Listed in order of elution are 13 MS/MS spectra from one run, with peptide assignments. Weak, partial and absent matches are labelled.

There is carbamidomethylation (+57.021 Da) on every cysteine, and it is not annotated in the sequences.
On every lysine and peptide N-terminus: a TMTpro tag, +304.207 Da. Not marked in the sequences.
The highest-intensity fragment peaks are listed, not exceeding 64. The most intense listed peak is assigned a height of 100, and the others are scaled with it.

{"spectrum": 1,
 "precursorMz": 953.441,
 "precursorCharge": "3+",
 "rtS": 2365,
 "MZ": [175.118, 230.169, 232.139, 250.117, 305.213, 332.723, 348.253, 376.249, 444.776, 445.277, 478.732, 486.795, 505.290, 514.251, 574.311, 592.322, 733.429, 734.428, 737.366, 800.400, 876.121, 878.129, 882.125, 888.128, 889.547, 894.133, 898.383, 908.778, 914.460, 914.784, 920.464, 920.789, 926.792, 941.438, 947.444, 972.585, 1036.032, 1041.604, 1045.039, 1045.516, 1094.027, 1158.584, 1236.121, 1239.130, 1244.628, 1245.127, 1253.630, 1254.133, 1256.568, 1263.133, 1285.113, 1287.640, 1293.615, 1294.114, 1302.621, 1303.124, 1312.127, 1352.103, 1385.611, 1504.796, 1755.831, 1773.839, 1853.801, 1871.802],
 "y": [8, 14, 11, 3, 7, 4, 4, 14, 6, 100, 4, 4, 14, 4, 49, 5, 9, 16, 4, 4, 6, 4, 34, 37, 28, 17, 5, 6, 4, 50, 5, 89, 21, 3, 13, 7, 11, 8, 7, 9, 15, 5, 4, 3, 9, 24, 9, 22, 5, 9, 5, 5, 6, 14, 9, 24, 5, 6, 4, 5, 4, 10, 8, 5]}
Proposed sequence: AES(ph)PESSAIESTQST(ph)PQKGR (95%)
Explained peaks:
175.118 → y1+
232.139 → y2+
305.213 → cleaved tag
332.723 → y3++
348.253 → a1+
376.249 → b1+
445.277 → y5++
486.795 → y6-H3PO4++
505.290 → b2+
574.311 → b3-H3PO4+
737.366 → y10++
800.400 → b5-H3PO4+
889.547 → y5+
898.383 → b5+
920.789 → p-H3PO4+++
947.444 → p-H2O+++
972.585 → y6-H3PO4+
1045.039 → y17-H3PO4++
1094.027 → y17++
1158.584 → b9-H3PO4+
1256.568 → b9+
1287.640 → b10-H3PO4+
1293.615 → b19-H3PO4++
1294.114 → b19-H3PO4++ isotope
1385.611 → b10+
1504.796 → y11-H3PO4+
1871.802 → b15-H3PO4+

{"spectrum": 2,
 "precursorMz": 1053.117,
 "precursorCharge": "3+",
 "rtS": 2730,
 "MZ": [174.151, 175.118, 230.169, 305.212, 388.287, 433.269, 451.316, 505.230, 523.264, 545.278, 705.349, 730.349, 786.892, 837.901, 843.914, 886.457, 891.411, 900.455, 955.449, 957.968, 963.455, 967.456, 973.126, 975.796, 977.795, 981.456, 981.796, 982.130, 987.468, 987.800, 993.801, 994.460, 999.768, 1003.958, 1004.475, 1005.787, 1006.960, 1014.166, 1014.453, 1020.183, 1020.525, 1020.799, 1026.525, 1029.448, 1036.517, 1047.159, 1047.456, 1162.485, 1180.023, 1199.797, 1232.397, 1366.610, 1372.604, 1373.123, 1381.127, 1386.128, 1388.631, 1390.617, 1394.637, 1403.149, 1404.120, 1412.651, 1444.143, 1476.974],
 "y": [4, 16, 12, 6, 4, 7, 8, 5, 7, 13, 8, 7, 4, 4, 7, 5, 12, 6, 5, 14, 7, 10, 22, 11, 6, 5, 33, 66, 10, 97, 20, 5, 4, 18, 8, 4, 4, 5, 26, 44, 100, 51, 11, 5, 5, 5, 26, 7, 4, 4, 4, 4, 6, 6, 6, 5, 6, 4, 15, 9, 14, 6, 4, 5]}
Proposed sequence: QTSNRS(ph)EPSGEINIDS(ph)SGETVGSGER (20%); else QTSNRS(ph)EPSGEINIDSS(ph)GETVGSGER (20%); else QTS(ph)NRSEPSGEINIDS(ph)SGETVGSGER (15%); else QTS(ph)NRSEPSGEINIDSS(ph)GETVGSGER (15%); else anything else (30%)
The fragments leave the site open.
Explained peaks, assuming the first:
175.118 → y1+
305.212 → cleaved tag
433.269 → b1+
505.230 → y5+
545.278 → b7-H3PO4++
705.349 → y7+
730.349 → b11-H3PO4++
786.892 → b12-H3PO4++
843.914 → b13-H3PO4++
891.411 → y9+
900.455 → b14-H3PO4++
957.968 → b15-H3PO4++
1006.960 → b15++
1162.485 → b18++

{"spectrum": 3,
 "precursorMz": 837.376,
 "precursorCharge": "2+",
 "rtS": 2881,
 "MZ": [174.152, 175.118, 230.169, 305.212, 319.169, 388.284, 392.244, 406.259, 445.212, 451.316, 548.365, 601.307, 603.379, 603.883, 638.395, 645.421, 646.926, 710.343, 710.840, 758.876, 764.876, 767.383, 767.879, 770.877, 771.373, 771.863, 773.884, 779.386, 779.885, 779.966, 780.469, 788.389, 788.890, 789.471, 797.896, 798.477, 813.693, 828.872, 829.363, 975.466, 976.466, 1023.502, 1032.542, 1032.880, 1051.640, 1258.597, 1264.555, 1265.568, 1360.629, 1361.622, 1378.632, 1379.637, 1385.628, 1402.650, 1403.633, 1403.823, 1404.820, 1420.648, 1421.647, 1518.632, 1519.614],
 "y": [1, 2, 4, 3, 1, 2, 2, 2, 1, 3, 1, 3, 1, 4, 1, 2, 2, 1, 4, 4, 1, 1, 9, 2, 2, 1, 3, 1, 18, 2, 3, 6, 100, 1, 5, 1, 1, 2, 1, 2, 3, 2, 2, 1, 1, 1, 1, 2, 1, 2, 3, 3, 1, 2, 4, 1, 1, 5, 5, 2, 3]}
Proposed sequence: SSFFSDRGS(ph)GSR (75%); else SSFFSDRGSGS(ph)R (15%)
The fragments leave the site open.
Explained peaks, assuming the first:
175.118 → y1+
305.212 → cleaved tag
319.169 → y3+
392.244 → b1+
445.212 → y5-H3PO4+
601.307 → y6-H3PO4+
788.389 → p-H3PO4++
828.872 → p-NH3++
975.466 → b6+

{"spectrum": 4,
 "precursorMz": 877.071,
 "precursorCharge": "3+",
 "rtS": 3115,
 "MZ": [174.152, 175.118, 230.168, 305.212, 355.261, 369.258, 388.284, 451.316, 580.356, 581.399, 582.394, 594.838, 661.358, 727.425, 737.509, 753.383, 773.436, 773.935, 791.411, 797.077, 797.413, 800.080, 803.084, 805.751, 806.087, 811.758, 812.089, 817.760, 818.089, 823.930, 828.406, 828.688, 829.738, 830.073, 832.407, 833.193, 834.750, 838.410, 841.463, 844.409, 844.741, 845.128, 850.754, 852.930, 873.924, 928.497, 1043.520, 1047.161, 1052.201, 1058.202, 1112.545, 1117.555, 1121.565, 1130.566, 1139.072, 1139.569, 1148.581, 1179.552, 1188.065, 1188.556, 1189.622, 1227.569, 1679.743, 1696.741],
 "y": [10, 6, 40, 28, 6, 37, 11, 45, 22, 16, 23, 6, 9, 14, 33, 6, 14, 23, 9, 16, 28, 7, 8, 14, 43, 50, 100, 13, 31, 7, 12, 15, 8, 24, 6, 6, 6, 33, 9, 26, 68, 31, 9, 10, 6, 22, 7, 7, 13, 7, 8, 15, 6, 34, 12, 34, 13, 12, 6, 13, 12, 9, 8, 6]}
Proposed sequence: KPSTS(ph)DDS(ph)DSNFEK (50%); else KPS(ph)TSDDS(ph)DSNFEK (30%); else KPST(ph)SDDS(ph)DSNFEK (15%)
The fragments leave the site open.
Explained peaks, assuming the first:
305.212 → cleaved tag
369.258 → b1++
451.316 → y1+
580.356 → y2+
661.358 → b7-H3PO4++
727.425 → y3+
737.509 → b1+
841.463 → y4+
844.409 → p-H3PO4+++
844.741 → p-H3PO4+++ isotope
928.497 → y5+
1043.520 → y6+
1112.545 → y7-H3PO4+
1227.569 → y8-H3PO4+

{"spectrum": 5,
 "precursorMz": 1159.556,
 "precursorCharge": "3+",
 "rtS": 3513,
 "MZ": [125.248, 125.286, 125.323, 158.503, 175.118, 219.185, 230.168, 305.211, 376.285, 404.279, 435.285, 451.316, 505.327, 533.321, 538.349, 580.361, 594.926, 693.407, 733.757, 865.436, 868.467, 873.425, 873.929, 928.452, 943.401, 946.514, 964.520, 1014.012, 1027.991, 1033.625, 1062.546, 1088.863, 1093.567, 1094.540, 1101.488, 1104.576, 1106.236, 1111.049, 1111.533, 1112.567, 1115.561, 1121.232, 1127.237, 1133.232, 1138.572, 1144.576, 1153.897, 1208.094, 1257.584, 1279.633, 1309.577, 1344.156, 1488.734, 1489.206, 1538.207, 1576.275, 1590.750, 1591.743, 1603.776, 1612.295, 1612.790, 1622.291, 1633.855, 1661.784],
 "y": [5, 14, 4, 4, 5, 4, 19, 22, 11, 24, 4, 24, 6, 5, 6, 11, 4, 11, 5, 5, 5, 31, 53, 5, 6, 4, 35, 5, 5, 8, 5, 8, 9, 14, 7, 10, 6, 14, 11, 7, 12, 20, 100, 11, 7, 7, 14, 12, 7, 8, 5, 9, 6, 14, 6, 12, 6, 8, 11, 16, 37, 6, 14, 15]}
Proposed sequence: VTSTPQADSEREAS(ph)PLGSSVEPGTEEK (80%); else VTSTPQADS(ph)EREASPLGSSVEPGTEEK (10%)
The fragments leave the site open.
Explained peaks, assuming the first:
305.211 → cleaved tag
376.285 → a1+
404.279 → b1+
451.316 → y1+
505.327 → b2+
580.361 → y2+
693.407 → b4+
873.425 → b14-H3PO4++
873.929 → b14-H3PO4++ isotope
946.514 → y6-H2O+
964.520 → y6+
1093.567 → y7+
1094.540 → y18-H3PO4++
1104.576 → b8+
1153.897 → p-NH3+++
1208.094 → b21-H3PO4++
1633.855 → y13+

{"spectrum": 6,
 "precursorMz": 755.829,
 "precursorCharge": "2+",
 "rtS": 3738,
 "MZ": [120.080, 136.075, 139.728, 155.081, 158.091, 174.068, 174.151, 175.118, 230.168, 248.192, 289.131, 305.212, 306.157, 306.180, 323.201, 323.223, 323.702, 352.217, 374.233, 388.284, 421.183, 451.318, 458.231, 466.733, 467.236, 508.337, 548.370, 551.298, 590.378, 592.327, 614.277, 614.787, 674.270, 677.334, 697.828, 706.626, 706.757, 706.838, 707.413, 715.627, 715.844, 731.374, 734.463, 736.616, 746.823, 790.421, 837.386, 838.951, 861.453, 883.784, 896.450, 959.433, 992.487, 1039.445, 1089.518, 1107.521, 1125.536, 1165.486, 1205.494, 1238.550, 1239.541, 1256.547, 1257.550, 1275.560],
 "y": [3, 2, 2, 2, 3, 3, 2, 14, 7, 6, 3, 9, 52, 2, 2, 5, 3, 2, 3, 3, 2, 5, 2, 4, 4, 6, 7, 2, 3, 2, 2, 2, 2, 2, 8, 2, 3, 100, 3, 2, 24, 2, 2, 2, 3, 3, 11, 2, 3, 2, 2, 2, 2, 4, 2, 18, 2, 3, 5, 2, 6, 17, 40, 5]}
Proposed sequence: S(ph)SDTLAMDMR (98%)
Explained peaks:
158.091 → y1-NH3+
175.118 → y1+
289.131 → y2-NH3+
305.212 → cleaved tag
306.157 → y2+
421.183 → y3+
674.270 → b3+
677.334 → b4-H3PO4+
706.838 → p-H3PO4++
746.823 → p-H2O++
790.421 → b5-H3PO4+
837.386 → y7+
861.453 → b6-H3PO4+
959.433 → b6+
992.487 → b7-H3PO4+
1039.445 → y9+
1107.521 → b8-H3PO4+
1205.494 → b8+
1238.550 → b9-H3PO4+

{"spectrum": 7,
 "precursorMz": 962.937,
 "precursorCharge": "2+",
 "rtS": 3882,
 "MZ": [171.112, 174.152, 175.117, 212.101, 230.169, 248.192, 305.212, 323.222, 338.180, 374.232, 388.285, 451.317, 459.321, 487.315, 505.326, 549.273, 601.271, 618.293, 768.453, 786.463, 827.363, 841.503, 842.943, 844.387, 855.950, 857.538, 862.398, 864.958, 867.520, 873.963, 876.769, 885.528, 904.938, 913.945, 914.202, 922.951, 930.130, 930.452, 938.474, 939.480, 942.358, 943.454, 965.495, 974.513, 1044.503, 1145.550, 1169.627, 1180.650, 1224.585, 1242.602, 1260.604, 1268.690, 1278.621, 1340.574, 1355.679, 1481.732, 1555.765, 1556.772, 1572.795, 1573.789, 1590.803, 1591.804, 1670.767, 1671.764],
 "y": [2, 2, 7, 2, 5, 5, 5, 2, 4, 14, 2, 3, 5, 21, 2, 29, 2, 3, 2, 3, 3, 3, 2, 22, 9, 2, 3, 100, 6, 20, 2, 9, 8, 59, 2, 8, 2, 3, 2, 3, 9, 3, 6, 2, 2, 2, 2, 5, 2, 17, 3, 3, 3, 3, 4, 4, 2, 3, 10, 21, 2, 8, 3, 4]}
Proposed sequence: S(ph)LPTTVPES(ph)PNYR (99%)
Explained peaks:
175.117 → y1+
212.101 → internal PN
305.212 → cleaved tag
338.180 → y2+
487.315 → b2-H3PO4+
549.273 → y4+
618.293 → y5-H3PO4+
786.463 → b5-H3PO4+
844.387 → y7-H3PO4+
885.528 → b6-H3PO4+
913.945 → p-H3PO4++
942.358 → y7+
943.454 → y8-H3PO4+
965.495 → b6-H2O+
1044.503 → y9-H3PO4+
1145.550 → y10-H3PO4+
1242.602 → y11-H3PO4+
1278.621 → b9-H3PO4+
1340.574 → y11+
1355.679 → y12-H3PO4+

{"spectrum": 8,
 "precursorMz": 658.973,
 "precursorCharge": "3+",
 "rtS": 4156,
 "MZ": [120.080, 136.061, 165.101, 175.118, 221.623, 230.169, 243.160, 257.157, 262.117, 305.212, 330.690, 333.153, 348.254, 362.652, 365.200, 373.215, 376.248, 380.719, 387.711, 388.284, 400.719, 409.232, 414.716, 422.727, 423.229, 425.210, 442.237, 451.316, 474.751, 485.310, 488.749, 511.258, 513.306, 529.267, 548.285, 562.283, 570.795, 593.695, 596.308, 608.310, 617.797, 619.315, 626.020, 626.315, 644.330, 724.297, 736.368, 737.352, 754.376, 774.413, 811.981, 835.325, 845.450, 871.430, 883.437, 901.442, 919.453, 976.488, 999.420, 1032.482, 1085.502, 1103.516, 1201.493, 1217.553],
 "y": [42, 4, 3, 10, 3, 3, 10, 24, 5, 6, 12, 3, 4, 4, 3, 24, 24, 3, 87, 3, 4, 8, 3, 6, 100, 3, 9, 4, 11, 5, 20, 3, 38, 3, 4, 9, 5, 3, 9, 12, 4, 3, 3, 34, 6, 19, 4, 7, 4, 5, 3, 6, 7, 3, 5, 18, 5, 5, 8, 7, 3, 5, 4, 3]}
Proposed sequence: AHFNAMFQPSS(ph)PTR (98%)
Explained peaks:
120.080 → immonium F
175.118 → y1+
221.623 → y4-H3PO4++
257.157 → b2++
262.117 → internal FN
305.212 → cleaved tag
330.690 → b3++
333.153 → internal FNA
348.254 → a1+
362.652 → y6++
373.215 → y3+
376.248 → b1+
387.711 → b4++
414.716 → b5-NH3++
423.229 → b5++
442.237 → y4-H3PO4+
485.310 → a2+
488.749 → b6++
513.306 → b2+
529.267 → y5-H3PO4+
562.283 → b7++
617.797 → b8-NH3++
626.315 → b8++
724.297 → y6+
754.376 → y7-H3PO4+
774.413 → b4+
835.325 → y7-NH3+
845.450 → b5+
901.442 → y8-H3PO4+
976.488 → b6+
999.420 → y8+
1032.482 → y9-H3PO4+
1103.516 → y10-H3PO4+
1201.493 → y10+
1217.553 → y11-H3PO4+

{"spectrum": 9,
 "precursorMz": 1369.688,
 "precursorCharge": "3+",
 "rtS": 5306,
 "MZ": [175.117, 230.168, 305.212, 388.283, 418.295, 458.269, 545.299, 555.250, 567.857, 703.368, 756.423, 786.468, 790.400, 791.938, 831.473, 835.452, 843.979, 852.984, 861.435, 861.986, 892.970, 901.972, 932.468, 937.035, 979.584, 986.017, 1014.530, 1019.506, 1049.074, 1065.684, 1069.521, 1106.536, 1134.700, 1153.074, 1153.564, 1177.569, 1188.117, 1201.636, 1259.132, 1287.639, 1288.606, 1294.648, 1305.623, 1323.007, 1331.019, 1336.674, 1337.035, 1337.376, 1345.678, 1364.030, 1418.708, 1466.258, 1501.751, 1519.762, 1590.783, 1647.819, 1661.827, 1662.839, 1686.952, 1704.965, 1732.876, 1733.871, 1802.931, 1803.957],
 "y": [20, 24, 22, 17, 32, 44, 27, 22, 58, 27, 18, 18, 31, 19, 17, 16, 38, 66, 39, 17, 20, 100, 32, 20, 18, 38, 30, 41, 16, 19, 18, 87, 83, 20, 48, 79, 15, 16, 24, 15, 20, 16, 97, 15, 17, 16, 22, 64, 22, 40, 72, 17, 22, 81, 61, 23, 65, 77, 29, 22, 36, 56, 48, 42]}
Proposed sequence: INKTS(ph)PVTASDPAGPSYAAATLQASSAASSASPVSR (95%)
Explained peaks:
175.117 → y1+
305.212 → cleaved tag
418.295 → b1+
458.269 → y4+
545.299 → y5+
567.857 → b5-H3PO4++
703.368 → y7+
756.423 → b8-H2O++
790.400 → y8+
791.938 → b9-H2O++
835.452 → b10-H2O++
852.984 → b11-H3PO4++
861.435 → y9+
892.970 → b11-H2O++
901.972 → b11++
932.468 → y10+
937.035 → b13-H3PO4++
986.017 → b13++
1014.530 → b14++
1019.506 → y11+
1065.684 → b4+
1106.536 → y12+
1134.700 → b5-H3PO4+
1153.074 → y25++
1177.569 → y13+
1188.117 → b17++
1259.132 → b19++
1288.606 → y14-NH3+
1294.648 → b20++
1305.623 → y14+
1336.674 → b21-NH3++
1337.035 → p-H3PO4+++
1337.376 → p-H3PO4+++ isotope
1364.030 → p-NH3+++
1418.708 → y15+
1501.751 → y16-H2O+
1519.762 → y16+
1590.783 → y17+
1661.827 → y18+
1662.839 → y18+ isotope
1704.965 → b11-H3PO4+
1732.876 → y19+
1733.871 → y19+ isotope
1802.931 → b11+

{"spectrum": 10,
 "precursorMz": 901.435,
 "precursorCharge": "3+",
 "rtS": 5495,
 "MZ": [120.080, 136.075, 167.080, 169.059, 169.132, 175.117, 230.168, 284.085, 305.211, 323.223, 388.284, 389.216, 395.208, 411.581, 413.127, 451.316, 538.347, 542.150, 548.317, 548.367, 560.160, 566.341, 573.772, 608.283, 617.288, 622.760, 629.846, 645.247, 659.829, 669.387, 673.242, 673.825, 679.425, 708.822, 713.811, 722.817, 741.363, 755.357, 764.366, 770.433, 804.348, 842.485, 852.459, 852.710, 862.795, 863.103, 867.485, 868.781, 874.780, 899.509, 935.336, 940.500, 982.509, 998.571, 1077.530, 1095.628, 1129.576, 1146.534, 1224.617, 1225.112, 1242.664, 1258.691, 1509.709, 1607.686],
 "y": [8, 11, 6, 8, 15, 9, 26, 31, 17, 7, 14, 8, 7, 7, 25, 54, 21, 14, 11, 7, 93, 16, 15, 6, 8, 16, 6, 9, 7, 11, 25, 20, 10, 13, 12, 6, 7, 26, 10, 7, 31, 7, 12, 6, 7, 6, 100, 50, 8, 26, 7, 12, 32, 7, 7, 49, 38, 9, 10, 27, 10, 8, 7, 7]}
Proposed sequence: SDRGS(ph)GQGDSLYPVGYLDK (55%); else S(ph)DRGSGQGDSLYPVGYLDK (45%)
The fragments leave the site open.
Explained peaks, assuming the first:
136.075 → immonium Y
305.211 → cleaved tag
395.208 → b5-H3PO4++
451.316 → y1+
548.317 → y7++
566.341 → y2+
573.772 → b9-H3PO4++
617.288 → b10-H3PO4++
622.760 → b9++
629.846 → y8++
673.825 → b11-H3PO4++
679.425 → y3+
713.811 → b11-H2O++
722.817 → b11++
755.357 → b12-H3PO4++
804.348 → b12++
842.485 → y4+
868.781 → p-H3PO4+++
899.509 → y5+
998.571 → y6+
1095.628 → y7+
1146.534 → b9-H3PO4+
1258.691 → y8+
1509.709 → b12-H3PO4+
1607.686 → b12+

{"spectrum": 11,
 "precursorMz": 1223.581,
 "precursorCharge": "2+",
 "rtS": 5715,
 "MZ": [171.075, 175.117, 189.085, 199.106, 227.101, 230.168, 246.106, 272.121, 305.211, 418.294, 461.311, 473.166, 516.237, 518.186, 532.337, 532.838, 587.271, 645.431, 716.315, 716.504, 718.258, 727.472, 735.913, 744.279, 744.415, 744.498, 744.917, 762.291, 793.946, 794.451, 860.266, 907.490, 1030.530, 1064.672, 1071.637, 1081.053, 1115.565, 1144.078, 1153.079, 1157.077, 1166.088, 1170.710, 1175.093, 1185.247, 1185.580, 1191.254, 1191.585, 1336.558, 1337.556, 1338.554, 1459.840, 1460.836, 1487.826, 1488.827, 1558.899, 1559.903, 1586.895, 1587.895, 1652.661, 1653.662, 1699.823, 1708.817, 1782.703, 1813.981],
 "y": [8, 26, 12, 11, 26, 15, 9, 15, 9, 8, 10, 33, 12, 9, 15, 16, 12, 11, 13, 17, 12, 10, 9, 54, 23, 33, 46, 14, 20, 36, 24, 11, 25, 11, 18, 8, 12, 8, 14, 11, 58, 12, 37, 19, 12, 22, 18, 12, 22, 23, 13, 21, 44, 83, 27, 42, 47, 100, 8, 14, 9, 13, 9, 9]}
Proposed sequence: RLAVPTEVSTEVPEMDTS(ph)T (45%); else RLAVPTEVSTEVPEMDT(ph)ST (40%)
The fragments leave the site open.
Explained peaks, assuming the first:
189.085 → y2-H3PO4+
305.211 → cleaved tag
461.311 → b1+
473.166 → internal PEMD
645.431 → b3+
716.504 → a4+
727.472 → b4-NH3+
744.415 → b11++
744.498 → b4+
762.291 → y7-H3PO4+
793.946 → b12++
794.451 → b12++ isotope
860.266 → y7+
1071.637 → b7+
1170.710 → b8+
1459.840 → a11+
1460.836 → a11+ isotope
1487.826 → b11+
1558.899 → a12+
1559.903 → a12+ isotope
1586.895 → b12+

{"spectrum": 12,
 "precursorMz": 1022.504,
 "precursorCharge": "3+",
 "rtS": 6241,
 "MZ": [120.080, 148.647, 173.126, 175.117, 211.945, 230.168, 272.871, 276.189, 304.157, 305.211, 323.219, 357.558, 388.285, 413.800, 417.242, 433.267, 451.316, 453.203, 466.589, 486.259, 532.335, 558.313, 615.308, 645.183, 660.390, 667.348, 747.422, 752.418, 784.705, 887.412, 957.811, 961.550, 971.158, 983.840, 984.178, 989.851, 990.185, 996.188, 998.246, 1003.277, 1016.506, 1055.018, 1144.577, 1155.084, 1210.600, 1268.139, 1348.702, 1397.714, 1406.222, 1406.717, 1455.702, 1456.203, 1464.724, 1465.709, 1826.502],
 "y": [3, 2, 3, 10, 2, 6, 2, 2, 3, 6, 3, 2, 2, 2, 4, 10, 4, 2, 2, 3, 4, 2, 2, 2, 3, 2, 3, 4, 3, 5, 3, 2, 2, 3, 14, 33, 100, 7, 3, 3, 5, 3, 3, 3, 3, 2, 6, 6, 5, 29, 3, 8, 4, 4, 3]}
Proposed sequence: QVQSLTCEVDALKGTNES(ph)LER (95%)
Explained peaks:
175.117 → y1+
304.157 → y2+
305.211 → cleaved tag
417.242 → y3+
433.267 → b1+
486.259 → y4-H3PO4+
532.335 → b2+
615.308 → y5-H3PO4+
660.390 → b3+
747.422 → b4+
752.418 → y11-H3PO4++
887.412 → y8-H3PO4+
961.550 → b6+
989.851 → p-H3PO4+++
990.185 → p-H3PO4+++ isotope
1016.506 → p-H2O+++
1268.139 → y20-H3PO4++
1464.724 → b10+

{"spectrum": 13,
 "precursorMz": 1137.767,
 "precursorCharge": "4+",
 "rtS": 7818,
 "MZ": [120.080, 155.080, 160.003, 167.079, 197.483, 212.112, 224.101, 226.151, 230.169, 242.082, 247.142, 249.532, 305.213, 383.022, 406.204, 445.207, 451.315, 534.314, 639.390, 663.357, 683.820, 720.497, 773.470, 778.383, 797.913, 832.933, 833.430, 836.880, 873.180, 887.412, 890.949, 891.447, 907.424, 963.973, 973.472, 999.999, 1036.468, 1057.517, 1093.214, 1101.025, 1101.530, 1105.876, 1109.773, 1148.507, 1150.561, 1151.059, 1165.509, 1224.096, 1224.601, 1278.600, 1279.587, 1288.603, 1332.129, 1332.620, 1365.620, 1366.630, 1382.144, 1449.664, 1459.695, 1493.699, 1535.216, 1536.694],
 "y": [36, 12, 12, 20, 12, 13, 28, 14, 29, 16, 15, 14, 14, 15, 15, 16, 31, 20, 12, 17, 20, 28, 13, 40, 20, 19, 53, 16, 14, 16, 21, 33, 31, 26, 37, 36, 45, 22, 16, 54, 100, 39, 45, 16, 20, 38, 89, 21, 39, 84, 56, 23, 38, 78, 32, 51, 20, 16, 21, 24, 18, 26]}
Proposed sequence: TQEDEEEISTS(ph)PGVSEFVSDAFDACNLNQEDLRK (55%); else TQEDEEEISTSPGVSEFVS(ph)DAFDACNLNQEDLRK (15%); else TQEDEEEISTSPGVS(ph)EFVSDAFDACNLNQEDLRK (15%); else anything else (15%)
The fragments leave the site open.
Explained peaks, assuming the first:
120.080 → immonium F
305.213 → cleaved tag
451.315 → y1+
534.314 → b2+
663.357 → b3+
720.497 → y3+
778.383 → b4+
832.933 → y11++
907.424 → b5+
963.973 → y13++
1036.468 → b6+
1165.509 → b7+
1278.600 → b8+
1279.587 → y19-NH3++
1365.620 → b9+
1366.630 → b9+ isotope

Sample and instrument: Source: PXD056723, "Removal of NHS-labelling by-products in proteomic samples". The study covers Homo sapiens and Bos taurus. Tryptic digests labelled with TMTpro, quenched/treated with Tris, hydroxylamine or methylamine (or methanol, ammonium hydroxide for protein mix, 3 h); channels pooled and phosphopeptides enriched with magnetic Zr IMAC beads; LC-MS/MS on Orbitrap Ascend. Experimental condition: strain: Expi293; material: cell line tryptic peptides; treatment: pooled quench conditions; extract: phosphopeptide enriched (Zr IMAC); pooled channels: Tris, hydroxylamine, methylamine quench. The digest was prepared with trypsin. Peptides were fragmented with HCD and the spectra were recorded on Orbitrap Ascend.